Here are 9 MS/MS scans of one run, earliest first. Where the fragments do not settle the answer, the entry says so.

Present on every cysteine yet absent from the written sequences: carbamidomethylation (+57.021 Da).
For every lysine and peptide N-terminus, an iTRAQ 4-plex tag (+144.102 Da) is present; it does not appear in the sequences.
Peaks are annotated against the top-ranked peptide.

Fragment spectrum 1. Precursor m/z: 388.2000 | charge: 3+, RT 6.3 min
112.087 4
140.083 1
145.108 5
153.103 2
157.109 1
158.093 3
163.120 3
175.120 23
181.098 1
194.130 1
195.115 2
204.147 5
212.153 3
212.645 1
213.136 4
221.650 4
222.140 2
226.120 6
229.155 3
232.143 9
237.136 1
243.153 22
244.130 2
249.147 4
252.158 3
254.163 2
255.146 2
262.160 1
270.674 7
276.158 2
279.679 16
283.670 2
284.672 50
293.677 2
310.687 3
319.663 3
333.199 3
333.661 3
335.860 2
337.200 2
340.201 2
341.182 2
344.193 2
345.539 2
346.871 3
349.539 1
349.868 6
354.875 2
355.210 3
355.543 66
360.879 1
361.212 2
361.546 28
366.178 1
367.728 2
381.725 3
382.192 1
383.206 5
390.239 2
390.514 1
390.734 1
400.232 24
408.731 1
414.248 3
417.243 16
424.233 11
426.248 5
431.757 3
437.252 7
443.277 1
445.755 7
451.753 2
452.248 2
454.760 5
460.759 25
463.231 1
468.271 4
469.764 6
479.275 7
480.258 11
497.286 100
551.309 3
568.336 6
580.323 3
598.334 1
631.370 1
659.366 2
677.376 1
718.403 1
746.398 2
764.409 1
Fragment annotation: 175.12: y1 +R, 400.23: y3 +PQ, 497.29: y4 +P, 249.15: y4^2+, 232.14: b1 +S, 243.15: b3^2+ +PR, 333.66: b4^2+ +T(ph), 157.11: y1-H2O, 158.09: y1-NH3, 383.21: y3-NH3, 479.28: y4-H2O, 480.26: y4-NH3, 580.32: y5-H3PO4, 417.24: y7-H3PO4^2+, 468.27: b3-NH3, 568.34: b4-H3PO4, 284.67: b4-H3PO4^2+, 333.20: b5-H3PO4^2+, 381.73: b6-H3PO4^2+, 445.76: b7-H3PO4^2+, 204.15: a1, 355.54: precursor-H3PO4^3+, 195.12: int(PP), 226.12: int(PQ), 254.16: int(PR), 112.09: imm R-NH3, 145.11: cleaved tag
Proposed sequence: SPRT(ph)PPQR
Match probability: 85%
Modifications: phosphorylation on T4
Bonds covered: 5 of 7

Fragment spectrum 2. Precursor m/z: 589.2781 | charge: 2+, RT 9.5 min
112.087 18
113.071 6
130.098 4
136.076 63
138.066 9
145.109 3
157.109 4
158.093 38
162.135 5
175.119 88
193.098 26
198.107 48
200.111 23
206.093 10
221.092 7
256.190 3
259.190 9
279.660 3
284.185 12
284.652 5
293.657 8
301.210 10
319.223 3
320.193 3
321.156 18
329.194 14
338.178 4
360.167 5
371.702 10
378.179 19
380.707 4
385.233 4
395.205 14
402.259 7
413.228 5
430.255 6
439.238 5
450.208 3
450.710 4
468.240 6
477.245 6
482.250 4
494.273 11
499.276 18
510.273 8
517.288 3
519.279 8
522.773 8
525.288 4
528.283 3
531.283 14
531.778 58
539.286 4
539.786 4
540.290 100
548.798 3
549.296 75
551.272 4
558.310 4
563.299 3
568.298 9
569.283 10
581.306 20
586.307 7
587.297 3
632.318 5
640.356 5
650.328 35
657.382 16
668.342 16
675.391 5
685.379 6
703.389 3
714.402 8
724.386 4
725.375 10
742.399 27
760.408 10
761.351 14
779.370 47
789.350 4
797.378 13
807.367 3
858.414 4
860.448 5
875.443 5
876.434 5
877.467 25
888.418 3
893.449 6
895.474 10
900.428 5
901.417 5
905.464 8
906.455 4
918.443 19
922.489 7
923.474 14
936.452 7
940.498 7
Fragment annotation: 175.12: y1 +R, 395.21: y3 +GY, 494.27: y4 +V, 581.31: y5 +S, 301.21: b1 +R, 430.26: b2 +E, 157.11: y1-H2O, 158.09: y1-NH3, 321.16: y2-NH3, 378.18: y3-NH3, 477.25: y4-NH3, 563.30: y5-H2O, 650.33: y6-H3PO4, 779.37: y7-H3PO4, 413.23: b2-NH3, 499.28: b3-H3PO4, 586.31: b4-H3PO4, 293.66: b4-H3PO4^2+, 685.38: b5-H3PO4, 742.40: b6-H3PO4, 371.70: b6-H3PO4^2+, 905.46: b7-H3PO4, 402.26: a2, 540.29: precursor-H3PO4^2+, 193.10: int(GY-CO), 221.09: int(GY), 112.09: imm R-NH3, 136.08: imm Y, 145.11: cleaved tag, 906.46: b7-H3PO4 M+1
Proposed sequence: RES(ph)SVGYR
Match probability: 60%
Alternative assignments: RESS(ph)VGYR, probability 40%
The fragments leave the site open.

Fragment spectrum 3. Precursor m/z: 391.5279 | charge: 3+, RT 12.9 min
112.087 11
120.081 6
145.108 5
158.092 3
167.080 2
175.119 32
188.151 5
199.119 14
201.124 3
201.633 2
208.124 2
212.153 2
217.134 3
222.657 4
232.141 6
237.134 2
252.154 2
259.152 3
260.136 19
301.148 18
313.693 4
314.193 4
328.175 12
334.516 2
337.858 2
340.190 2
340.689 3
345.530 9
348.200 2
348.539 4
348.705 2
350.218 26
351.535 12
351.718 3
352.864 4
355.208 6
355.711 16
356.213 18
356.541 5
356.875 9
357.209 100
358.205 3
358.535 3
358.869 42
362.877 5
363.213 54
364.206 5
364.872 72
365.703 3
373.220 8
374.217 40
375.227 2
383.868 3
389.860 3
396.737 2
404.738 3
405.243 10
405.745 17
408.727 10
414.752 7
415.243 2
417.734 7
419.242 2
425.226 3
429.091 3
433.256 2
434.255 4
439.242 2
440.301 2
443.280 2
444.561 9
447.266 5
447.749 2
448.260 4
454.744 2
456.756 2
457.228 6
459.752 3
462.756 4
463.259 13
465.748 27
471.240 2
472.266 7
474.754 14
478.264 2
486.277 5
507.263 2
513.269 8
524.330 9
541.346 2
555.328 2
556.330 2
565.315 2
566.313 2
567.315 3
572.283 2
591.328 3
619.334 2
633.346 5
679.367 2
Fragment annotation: none
Proposed sequence: unknown

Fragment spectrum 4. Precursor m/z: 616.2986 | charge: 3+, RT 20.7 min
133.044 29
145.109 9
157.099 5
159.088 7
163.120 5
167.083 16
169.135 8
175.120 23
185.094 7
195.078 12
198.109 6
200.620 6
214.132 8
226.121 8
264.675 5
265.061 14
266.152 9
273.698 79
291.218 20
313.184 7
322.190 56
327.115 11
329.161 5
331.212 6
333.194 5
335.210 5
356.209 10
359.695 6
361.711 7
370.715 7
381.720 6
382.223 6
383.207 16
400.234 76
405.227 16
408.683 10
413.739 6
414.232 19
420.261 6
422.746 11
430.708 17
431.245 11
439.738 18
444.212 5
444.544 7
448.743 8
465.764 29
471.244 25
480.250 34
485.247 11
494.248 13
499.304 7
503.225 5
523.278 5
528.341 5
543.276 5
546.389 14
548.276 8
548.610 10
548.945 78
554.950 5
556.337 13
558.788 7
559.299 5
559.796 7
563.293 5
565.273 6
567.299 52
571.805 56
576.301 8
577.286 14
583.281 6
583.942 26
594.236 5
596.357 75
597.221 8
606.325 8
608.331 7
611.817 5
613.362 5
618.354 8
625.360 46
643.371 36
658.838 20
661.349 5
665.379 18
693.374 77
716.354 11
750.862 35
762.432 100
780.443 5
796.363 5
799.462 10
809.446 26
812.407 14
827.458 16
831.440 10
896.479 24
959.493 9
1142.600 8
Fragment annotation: 175.12: y1 +R, 400.23: y3 +PQ, 200.62: y3^2+, 499.30: y4 +V, 596.36: y5 +P, 430.71: y7^2+ +PS(ph), 556.34: b4, 643.37: b5 +S, 322.19: b5^2+, 370.72: b6^2+ +P, 827.46: b7 +S, 414.23: b7^2+, 494.25: b8^2+ +C, 382.22: y3-H2O, 383.21: y3-NH3, 665.38: y6-H3PO4, 333.19: y6-H3PO4^2+, 762.43: y7-H3PO4, 381.72: y7-H3PO4^2+, 625.36: b5-H2O, 313.18: b5-H2O^2+, 361.71: b6-H2O^2+, 809.45: b7-H2O, 405.23: b7-H2O^2+, 485.25: b8-H2O^2+, 577.29: b10-H3PO4^2+, 528.34: a4, 799.46: a7, 133.04: imm C(cam), 145.11: cleaved tag
Proposed sequence: RSPASPSCPS(ph)PVPQR
Match probability: 90%
Modifications: phosphorylation on S10
Bonds covered: 9 of 14

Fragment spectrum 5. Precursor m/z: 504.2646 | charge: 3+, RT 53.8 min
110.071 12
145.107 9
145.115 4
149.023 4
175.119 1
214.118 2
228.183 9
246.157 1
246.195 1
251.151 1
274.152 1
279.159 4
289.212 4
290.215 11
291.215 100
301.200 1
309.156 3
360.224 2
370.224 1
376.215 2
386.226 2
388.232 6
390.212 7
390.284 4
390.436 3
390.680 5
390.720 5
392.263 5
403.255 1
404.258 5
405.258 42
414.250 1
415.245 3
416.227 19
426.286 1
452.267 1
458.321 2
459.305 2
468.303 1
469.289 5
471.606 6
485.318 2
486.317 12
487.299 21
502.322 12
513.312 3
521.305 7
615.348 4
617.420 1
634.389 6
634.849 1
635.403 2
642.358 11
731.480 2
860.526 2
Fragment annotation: 175.12: y1 +R, 145.11: cleaved tag
Proposed sequence: VNEMIVTGQYGR
Match probability: 60%

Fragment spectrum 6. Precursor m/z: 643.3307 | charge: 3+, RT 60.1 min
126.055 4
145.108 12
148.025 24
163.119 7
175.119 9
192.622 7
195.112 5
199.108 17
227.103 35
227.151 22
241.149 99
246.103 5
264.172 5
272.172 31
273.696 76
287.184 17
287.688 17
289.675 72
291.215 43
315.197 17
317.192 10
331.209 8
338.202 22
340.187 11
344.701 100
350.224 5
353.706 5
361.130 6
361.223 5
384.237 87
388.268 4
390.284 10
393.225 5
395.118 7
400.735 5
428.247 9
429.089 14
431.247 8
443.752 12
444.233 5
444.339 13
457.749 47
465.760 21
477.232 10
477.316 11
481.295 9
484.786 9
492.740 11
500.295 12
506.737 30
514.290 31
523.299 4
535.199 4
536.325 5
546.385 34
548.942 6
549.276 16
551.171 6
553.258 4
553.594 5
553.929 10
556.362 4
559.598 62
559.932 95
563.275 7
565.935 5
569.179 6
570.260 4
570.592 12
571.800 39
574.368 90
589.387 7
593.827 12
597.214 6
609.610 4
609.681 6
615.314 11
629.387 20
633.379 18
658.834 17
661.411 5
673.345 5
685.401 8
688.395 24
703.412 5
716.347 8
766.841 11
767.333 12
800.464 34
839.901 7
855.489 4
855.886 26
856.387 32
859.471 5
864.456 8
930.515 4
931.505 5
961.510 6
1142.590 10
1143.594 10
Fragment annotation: none
Proposed sequence: none found

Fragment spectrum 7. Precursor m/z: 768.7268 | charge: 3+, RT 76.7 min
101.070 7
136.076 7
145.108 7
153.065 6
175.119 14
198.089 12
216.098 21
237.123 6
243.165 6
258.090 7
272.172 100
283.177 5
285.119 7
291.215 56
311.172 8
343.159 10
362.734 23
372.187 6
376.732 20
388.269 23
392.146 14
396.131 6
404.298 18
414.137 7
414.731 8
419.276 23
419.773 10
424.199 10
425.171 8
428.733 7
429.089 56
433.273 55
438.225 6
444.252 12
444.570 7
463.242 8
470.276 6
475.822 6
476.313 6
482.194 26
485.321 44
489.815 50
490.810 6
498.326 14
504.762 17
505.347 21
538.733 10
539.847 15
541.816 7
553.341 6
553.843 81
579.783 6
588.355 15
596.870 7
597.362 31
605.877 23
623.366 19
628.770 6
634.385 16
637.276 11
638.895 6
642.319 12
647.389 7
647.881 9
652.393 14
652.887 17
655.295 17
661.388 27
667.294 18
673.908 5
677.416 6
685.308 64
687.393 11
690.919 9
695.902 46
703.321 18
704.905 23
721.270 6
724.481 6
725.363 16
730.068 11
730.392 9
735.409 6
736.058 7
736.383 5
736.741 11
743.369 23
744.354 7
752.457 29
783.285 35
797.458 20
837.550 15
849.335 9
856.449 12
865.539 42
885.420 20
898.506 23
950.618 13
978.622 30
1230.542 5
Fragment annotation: 175.12: y1 +R, 272.17: y2 +P, 783.29: y6, 392.15: y6^2+, 752.46: b6, 376.73: b6^2+, 865.54: b7 +I, 433.27: b7^2+, 978.62: b8 +L, 489.82: b8^2+, 553.84: b9^2+ +Q, 597.36: b10^2+ +S, 661.39: b11^2+ +Q, 704.91: b12^2+ +S, 685.31: y6-H3PO4, 343.16: y6-H3PO4^2+, 885.42: y8-H3PO4, 588.36: b10-H2O^2+, 695.90: b12-H2O^2+, 837.55: a7, 950.62: a8, 198.09: int(QS-H2O), 216.10: int(QS), 258.09: int(PC), 101.07: imm Q, 145.11: cleaved tag
Proposed sequence: GSRPPLILQSQSLPCSS(ph)PR
Match probability: 80%
Alternative assignments: GSRPPLILQSQSLPCS(ph)SPR, probability 10%
The fragments leave the site open.

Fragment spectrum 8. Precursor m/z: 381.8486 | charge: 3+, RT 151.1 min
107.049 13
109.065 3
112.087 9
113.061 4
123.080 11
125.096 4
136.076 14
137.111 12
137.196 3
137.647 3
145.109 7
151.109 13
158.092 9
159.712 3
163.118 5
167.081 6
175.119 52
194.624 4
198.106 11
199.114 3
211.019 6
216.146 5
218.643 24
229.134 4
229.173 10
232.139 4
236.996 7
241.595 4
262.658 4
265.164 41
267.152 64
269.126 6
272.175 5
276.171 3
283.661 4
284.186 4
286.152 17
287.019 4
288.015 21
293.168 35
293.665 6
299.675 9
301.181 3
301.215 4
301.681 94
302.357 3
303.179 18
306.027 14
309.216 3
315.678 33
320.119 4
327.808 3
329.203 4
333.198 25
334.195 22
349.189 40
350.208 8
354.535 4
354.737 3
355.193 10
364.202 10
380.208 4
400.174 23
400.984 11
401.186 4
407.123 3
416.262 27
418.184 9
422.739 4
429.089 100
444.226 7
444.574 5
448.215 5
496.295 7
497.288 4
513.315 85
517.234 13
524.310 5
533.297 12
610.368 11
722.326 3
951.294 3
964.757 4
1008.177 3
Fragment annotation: none
Proposed sequence: no peptide assigned

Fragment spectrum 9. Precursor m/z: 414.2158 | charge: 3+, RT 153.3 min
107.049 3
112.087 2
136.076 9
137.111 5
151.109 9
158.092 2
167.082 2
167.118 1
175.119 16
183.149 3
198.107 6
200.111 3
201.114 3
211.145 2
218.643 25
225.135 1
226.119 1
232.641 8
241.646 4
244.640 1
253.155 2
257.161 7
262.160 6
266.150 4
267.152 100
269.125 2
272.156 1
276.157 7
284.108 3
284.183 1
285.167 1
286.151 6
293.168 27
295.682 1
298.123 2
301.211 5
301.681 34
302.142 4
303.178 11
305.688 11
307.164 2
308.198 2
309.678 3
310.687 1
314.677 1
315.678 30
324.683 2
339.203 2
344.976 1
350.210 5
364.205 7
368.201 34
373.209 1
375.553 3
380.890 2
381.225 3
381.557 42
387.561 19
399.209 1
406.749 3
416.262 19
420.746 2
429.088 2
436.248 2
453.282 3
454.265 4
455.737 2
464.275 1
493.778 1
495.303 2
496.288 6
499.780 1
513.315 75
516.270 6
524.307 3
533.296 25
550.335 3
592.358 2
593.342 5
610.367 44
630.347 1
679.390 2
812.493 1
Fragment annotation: none
Proposed sequence: none found

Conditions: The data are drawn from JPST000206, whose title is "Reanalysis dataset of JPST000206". The sample material stems from Homo sapiens. Quantitative phosphoproteomics comparing a metastatic clone of the colorectal cancer cell line HCT116 with its non-metastatic parent clone. IMAC phosphopeptide enrichment, iTRAQ labelling (metastatic 116/117, parent 114/115), SCX fractionation, reversed-phase LC-MS/MS on LTQ Orbitrap Velos with HCD or CID fragmentation. The sample: strain: HCT116; material: cells; extract: IMAC phosphopeptide enrichment; itraq mix: metastatic clone (116, 117) and non-metastatic parent clone (114, 115). The digestion used trypsin. The measurements were made on LTQ Orbitrap Velos.